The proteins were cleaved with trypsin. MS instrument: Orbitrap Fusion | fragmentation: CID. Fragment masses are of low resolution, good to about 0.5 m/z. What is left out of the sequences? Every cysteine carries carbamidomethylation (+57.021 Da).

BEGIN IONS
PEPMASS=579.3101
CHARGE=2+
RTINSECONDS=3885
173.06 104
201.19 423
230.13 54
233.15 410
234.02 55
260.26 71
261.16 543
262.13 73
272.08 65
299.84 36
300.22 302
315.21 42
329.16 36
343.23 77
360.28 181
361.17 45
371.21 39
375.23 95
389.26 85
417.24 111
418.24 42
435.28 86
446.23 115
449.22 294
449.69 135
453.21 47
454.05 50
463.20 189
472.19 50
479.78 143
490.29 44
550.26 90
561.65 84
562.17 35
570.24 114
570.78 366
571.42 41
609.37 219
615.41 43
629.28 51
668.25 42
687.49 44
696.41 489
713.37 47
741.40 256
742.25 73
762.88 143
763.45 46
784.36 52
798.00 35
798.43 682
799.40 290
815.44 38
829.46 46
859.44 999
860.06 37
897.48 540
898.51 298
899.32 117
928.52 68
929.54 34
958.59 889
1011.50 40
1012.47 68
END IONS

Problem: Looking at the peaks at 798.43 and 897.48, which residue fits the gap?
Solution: The difference is 99.05, which corresponds to valine (V), residue mass 99.07.

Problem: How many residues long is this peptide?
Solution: Peptide length = 11 residues.

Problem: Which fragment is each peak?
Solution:
a2: 233.15
b2: 261.16
y3: 343.23
b3: 360.28
b3 iso1: 361.17
y7++: 371.21
a4: 389.26
b4: 417.24
b4 iso1: 418.24
y9++: 449.22
y4: 472.19
p-H2O++: 570.78
b6: 629.28
y7: 741.40
y7 iso1: 742.25
y8: 798.43
y8 iso1: 799.40
b8: 815.44
y9: 897.48
y9 iso1: 898.51
b10: 1011.50

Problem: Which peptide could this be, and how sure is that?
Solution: {"FLVGPDGEPVK": "99%"}

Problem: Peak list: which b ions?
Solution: b2, b3, b4, b6, b8 and b10.

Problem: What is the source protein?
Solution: Glutathione peroxidase (AB1Y20_021876, A0AB34JJK8), residues 127 to 137.